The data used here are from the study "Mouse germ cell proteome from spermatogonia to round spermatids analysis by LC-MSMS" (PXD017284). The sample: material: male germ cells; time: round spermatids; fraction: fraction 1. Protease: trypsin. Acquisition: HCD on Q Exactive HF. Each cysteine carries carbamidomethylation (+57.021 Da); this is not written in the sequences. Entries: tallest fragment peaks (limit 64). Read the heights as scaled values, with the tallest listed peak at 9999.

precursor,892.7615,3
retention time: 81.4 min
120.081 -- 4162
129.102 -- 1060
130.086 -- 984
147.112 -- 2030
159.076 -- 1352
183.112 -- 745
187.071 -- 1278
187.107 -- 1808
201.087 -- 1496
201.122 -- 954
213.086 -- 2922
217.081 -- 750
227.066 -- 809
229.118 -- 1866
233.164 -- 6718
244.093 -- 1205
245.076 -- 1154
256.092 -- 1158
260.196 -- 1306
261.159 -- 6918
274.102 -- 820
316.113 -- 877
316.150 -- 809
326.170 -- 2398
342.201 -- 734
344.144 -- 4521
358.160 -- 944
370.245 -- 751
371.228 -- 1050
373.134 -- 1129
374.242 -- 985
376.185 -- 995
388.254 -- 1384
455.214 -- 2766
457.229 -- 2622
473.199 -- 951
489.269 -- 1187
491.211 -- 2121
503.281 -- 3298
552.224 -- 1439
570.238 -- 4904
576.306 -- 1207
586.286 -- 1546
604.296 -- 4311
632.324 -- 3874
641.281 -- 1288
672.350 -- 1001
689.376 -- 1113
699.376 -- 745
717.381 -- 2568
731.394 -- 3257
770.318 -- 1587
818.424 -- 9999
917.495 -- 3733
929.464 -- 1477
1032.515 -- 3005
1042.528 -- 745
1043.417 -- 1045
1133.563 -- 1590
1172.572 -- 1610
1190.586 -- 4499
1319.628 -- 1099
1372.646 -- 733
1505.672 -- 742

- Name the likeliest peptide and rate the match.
  LFIDDLPDLEDAEGTDVSVEDQIK
Match probability: 99%

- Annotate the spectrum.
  [(120.08, "Imm-F"), (129.10, "y1-H2O"), (130.09, "y1-NH3"), (147.11, "y1"), (159.08, "GT internal"), (187.07, "DA internal"), (187.11, "VS internal"), (201.09, "AE internal"), (201.12, "ID-CO internal"), (213.09, "PD internal"), (217.08, "TD internal"), (227.07, "ED-H2O internal"), (229.12, "ID internal"), (233.16, "a2"), (244.09, "DQ internal"), (245.08, "ED internal"), (256.09, "GTD-H2O internal"), (260.20, "y2"), (261.16, "b2"), (274.10, "GTD internal"), (316.11, "EDA internal"), (316.15, "TDV internal"), (326.17, "DLP internal"), (344.14, "IDD internal"), (358.16, "DLE internal"), (370.25, "y3-H2O"), (371.23, "y3-NH3"), (373.13, "EDQ internal"), (374.24, "b3"), (376.19, "FID internal"), (388.25, "y3"), (455.21, "PDLE internal"), (457.23, "IDDL internal"), (489.27, "b4"), (491.21, "FIDD internal"), (503.28, "y4"), (570.24, "PDLED internal"), (586.29, "b5-H2O"), (604.30, "b5"), (632.32, "y5"), (717.38, "b6"), (731.39, "y6"), (818.42, "y7"), (917.50, "y8"), (929.46, "b8"), (1032.52, "y9"), (1133.56, "y10"), (1172.57, "y11-H2O"), (1190.59, "y11"), (1319.63, "y12"), (1372.65, "y13-H2O")]

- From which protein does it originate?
  Dynein axonemal assembly factor 1 (Dnaaf1, Q9D2H9), residues 448 to 471.

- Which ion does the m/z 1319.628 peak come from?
  m/z 1319.628 is assigned as y12, that is, the last 12 residues (EGTDVSVEDQIK), charge 1+.

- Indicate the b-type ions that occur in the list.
  b2, b3, b4, b5, b6 and b8.

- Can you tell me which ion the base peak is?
  m/z 818.424 is assigned as y7, that is, the last 7 residues (SVEDQIK), charge 1+.